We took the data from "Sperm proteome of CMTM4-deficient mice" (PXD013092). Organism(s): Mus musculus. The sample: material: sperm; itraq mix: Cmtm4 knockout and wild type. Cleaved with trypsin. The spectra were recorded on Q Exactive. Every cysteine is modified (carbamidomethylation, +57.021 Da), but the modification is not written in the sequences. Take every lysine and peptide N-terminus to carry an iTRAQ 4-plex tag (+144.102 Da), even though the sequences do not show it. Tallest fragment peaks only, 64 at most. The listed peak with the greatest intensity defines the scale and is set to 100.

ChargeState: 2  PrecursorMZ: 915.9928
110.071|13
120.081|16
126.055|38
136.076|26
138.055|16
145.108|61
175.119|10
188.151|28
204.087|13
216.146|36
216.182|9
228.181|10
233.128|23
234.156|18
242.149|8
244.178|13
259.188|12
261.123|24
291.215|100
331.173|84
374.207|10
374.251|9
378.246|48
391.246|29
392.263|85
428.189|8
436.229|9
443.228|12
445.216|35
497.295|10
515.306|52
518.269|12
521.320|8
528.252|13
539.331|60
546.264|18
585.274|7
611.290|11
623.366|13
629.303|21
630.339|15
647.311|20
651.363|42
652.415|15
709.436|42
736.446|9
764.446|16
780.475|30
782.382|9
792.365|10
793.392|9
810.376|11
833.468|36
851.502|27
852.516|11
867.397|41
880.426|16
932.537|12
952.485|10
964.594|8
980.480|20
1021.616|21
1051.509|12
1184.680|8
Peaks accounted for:
F immonium 120.081
Y immonium 136.076
tag ion 145.108
a1 188.151
b1 216.146
GLA internal 242.149
y1 291.215
b2 331.173
y2-H2O 374.251
y2 392.263
b3-NH3 428.189
b3 445.216
a4 518.269
y3-H2O 521.320
b4-H2O 528.252
y3 539.331
b4 546.264
b5-H2O 629.303
b5 647.311
y4 652.415
y5 709.436
y6 780.475
a6 782.382
b6-H2O 792.365
b6 810.376
b7 867.397
a8 952.485
y8 964.594
b8 980.480
y9 1021.616
b9 1051.509
y10 1184.680
Ranked matches:
#1 AN(deam)NTTYGLAAGLFTK (confidence 98%)
PTMs: deamidation on N2
Chemical formula: C77[13C]6H131N19[15N]2O25
Calculated monoisotopic mass: 1829.9767 Da
Mass error: -3.1 ppm
Explained intensity: 60%
Bonds covered: 14 of 14
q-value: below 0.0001
Precursor neutral mass: 1829.971 Da
Residues whose order the peaks leave open: none